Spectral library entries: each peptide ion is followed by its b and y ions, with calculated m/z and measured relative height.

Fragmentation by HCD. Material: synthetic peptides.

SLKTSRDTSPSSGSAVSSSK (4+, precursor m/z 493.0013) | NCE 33
147.11 <1642> = y1;
201.12 <1224> = b2;
234.14 <1666> = y2;
254.14 <652> = y5^2+;
321.18 <1785> = y3;
408.21 <10000> = y4;
488.76 <6152> = b9^2+;
507.28 <6528> = y5;
578.31 <3328> = y6;
580.80 <2300> = b11^2+;
624.31 <579> = b12^2+;
652.83 <1174> = b13^2+;
665.35 <1791> = y7;
696.34 <1299> = b14^2+;
722.37 <1403> = y8;
731.86 <901> = b15^2+;
809.40 <1094> = y9;
976.51 <1062> = b9

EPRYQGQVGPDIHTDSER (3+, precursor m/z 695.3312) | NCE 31
175.12 <2072> = y1;
372.67 <6762> = y6^2+;
383.20 <850> = b3;
391.19 <3640> = y3;
429.21 <5946> = y7^2+;
430.21 <1969> = b7^2+;
479.74 <285> = b8^2+;
486.72 <622> = y8^2+;
506.22 <2099> = y4;
508.25 <310> = b9^2+;
535.25 <6331> = y9^2+;
563.76 <6730> = y10^2+;
607.27 <10000> = y5;
613.29 <1896> = y11^2+;
614.29 <766> = b11^2+;
674.33 <657> = b5;
677.32 <732> = y12^2+;
705.83 <274> = y13^2+;
731.35 <1553> = b6;
739.36 <1594> = b13^2+;
744.33 <9304> = y6;
847.40 <721> = b15^2+;
857.41 <2083> = y7;
859.41 <4746> = b7;
890.92 <225> = b16^2+;
958.47 <2676> = b8;
972.44 <2018> = y8;
1015.50 <3660> = b9;
1069.49 <4416> = y9;
1126.51 <5247> = y10;
1225.58 <744> = y11;
1227.58 <4797> = b11;
1340.66 <1086> = b12

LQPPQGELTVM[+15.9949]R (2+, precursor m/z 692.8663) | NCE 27
175.12 <38> = y1;
242.15 <639> = b2;
322.15 <11> = y2;
339.20 <22> = b3;
421.22 <16> = y3;
436.26 <9> = b4;
475.24 <25> = y8^2+;
522.27 <43> = y4;
523.77 <334> = y9^2+;
572.29 <10000> = y10^2+;
635.35 <38> = y5;
636.32 <9> = y11^2+;
750.38 <5> = b7;
764.40 <15> = y6;
821.42 <74> = y7;
949.48 <37> = y8;
964.51 <5> = b9;
1046.53 <177> = y9;
1143.58 <864> = y10

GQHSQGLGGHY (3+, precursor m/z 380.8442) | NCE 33
182.08 <1302> = y1;
186.09 <378> = b2;
205.59 <490> = b4^2+;
319.14 <6255> = y2;
376.16 <2052> = y3;
410.18 <1676> = b4;
433.18 <10000> = y4;
538.24 <520> = b5;
546.27 <977> = y5;
595.26 <2402> = b6;
603.29 <1249> = y6

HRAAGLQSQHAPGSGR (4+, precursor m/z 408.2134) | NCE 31
175.12 <512> = y1;
218.62 <292> = b4^2+;
237.13 <2759> = y5^2+;
247.14 <361> = b5^2+;
303.68 <553> = b6^2+;
319.17 <342> = y3;
341.17 <314> = y7^2+;
362.86 <1857> = b10^3+;
367.71 <1573> = b7^2+;
376.19 <1853> = y4;
386.54 <513> = b11^3+;
411.22 <1326> = b8^2+;
473.25 <10000> = y5;
475.25 <2925> = b9^2+;
493.26 <848> = b5;
543.78 <842> = b10^2+;
544.28 <2119> = y6;
606.35 <1023> = b6;
681.34 <688> = y7;
821.44 <484> = b8;
949.50 <898> = b9

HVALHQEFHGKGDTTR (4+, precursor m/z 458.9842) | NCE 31
175.12 <1632> = y1;
237.13 <3269> = b2;
276.17 <236> = y2;
279.66 <1987> = b5^2+;
308.17 <2246> = b3;
339.18 <693> = y6^2+;
343.69 <1722> = b6^2+;
367.19 <525> = b9^3+;
367.69 <2478> = y7^2+;
377.21 <2991> = y3;
386.19 <234> = b10^3+;
408.21 <1949> = b7^2+;
421.26 <5454> = b4;
428.89 <2408> = b11^3+;
436.22 <2485> = y8^2+;
447.90 <215> = b12^3+;
471.56 <2258> = y12^3+;
481.75 <1050> = b8^2+;
486.24 <638> = b13^3+;
492.24 <1840> = y4;
509.26 <716> = y13^3+;
509.76 <1664> = y9^2+;
532.93 <2017> = y14^3+;
549.26 <10000> = y5;
550.28 <2959> = b9^2+;
558.31 <1555> = b5;
565.96 <1859> = y15^3+;
574.28 <2507> = y10^2+;
578.79 <767> = b10^2+;
638.31 <3018> = y11^2+;
677.36 <1027> = y6;
706.84 <1143> = y12^2+;
734.38 <3643> = y7;
871.44 <589> = y8;
962.48 <747> = b8;
1018.51 <267> = y9

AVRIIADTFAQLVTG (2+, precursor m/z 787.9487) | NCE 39
171.11 <501> = b2;
177.09 <2479> = y2;
327.21 <913> = b3;
370.23 <505> = b7^2+;
420.75 <1846> = b8^2+;
440.30 <671> = b4;
494.28 <656> = b9^2+;
529.80 <402> = b10^2+;
553.38 <1366> = b5;
624.42 <1191> = b6;
650.37 <580> = b12^2+;
739.45 <5908> = b7;
840.49 <10000> = b8;
987.56 <5210> = b9;
1058.60 <6060> = b10;
1186.66 <6899> = b11;
1299.74 <856> = b12

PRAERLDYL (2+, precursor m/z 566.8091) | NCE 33
132.10 <1085> = y1;
254.16 <961> = b2;
295.17 <475> = y2;
305.67 <684> = b5^2+;
325.20 <91> = b3;
362.22 <146> = b6^2+;
419.73 <10000> = b7^2+;
454.24 <389> = b4;
501.26 <769> = b8^2+;
518.28 <433> = y8^2+;
679.38 <315> = y5;
808.42 <253> = y6;
879.46 <1656> = y7